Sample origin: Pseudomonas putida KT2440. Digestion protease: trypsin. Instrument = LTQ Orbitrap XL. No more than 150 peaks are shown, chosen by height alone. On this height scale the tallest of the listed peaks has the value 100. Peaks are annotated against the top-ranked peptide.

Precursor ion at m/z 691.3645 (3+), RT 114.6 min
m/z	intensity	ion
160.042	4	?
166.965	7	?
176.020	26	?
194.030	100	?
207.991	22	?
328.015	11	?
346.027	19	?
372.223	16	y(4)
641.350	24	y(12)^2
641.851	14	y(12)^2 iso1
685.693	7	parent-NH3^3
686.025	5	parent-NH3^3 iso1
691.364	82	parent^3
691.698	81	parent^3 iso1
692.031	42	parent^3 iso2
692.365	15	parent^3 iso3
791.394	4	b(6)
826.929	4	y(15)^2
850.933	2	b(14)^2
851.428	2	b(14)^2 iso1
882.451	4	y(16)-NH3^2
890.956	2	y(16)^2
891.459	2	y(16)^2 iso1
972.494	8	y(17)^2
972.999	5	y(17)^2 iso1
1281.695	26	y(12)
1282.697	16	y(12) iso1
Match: KYQEELPGLERPPYPGAK (probable)
Mods: none | Elemental formula: C95H146N24O28 | Calculated monoisotopic mass: 2071.0738 Da | Precursor mass error: -1.0 ppm | Matched intensity: 66% | Backbone bonds with an ion: 5 of 17 | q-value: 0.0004 | Protein match: Probable Fe(2+)-trafficking protein (PP_0285, Q88R49) | Location: 9-26 | Species: Pseudomonas putida | Measured neutral mass: 2071.072 Da